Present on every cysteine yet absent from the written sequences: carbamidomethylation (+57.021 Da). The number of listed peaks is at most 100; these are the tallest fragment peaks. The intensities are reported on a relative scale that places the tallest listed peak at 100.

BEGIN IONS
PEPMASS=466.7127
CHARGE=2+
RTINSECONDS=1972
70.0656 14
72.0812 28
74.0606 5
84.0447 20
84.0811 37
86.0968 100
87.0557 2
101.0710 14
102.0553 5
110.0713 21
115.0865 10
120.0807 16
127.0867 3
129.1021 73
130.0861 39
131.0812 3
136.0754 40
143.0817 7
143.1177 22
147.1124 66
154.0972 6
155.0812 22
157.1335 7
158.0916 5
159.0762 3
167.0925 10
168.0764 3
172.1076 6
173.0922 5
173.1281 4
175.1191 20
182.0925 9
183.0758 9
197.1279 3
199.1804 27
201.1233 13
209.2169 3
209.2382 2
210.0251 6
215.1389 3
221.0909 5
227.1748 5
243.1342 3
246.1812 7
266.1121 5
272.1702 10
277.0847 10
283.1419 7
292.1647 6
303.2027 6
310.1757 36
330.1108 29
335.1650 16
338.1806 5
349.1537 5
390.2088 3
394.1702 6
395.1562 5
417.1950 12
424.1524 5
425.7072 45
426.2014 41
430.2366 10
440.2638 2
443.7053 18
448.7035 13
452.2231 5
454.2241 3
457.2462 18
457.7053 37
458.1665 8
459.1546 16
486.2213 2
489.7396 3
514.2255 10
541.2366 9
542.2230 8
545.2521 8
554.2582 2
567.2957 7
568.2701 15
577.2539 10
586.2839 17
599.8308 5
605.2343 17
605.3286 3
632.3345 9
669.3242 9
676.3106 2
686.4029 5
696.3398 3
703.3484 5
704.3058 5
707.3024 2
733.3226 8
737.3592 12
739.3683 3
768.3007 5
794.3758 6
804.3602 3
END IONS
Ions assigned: 147.1124 y1; 310.1757 y2; 457.2462 y3; 586.2839 y4; 733.3226 y5; 804.3602 y6; 129.1021 y1-H2O; 130.0861 y1-NH3; 292.1647 y2-H2O; 568.2701 y4-H2O; 669.3242 y5-CH4SO; 394.1702 y6-NH3 2+; 182.0925 b2-H2O; 183.0758 b2-NH3; 283.1419 b3-CH4SO; 330.1108 b3-NH3; 458.1665 b4-H2O; 459.1546 b4-NH3; 605.2343 b5-H2O; 768.3007 b6-H2O; 101.0710 a1; 172.1076 a2; 457.7053 precursor-H2O 2+; 424.1524 internal M[+15.9949]EF; 84.0447 Imm-E-H2O; 84.0811 Imm-K-NH3; 102.0553 Imm-E; 120.0807 Imm-F; 136.0754 Imm-Y
Possible peptides:
#1 QAM[+15.9949]EFYK 0.99
Mods: oxidation on M3
Formula: C42H61N9O13S
Matched intensity: 45%
Bonds covered: 6 of 6
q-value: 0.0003
From protein: PhnB protein (RAM_15430, A0A9R0U896)
Protein positions: 17-23
Measured neutral mass: 931.411 Da

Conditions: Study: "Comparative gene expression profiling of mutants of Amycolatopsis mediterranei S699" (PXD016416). Sample origin: Amycolatopsis mediterranei S699. Sample conditions: material: cells. The digest was prepared with trypsin. The peptides were measured on Q Exactive.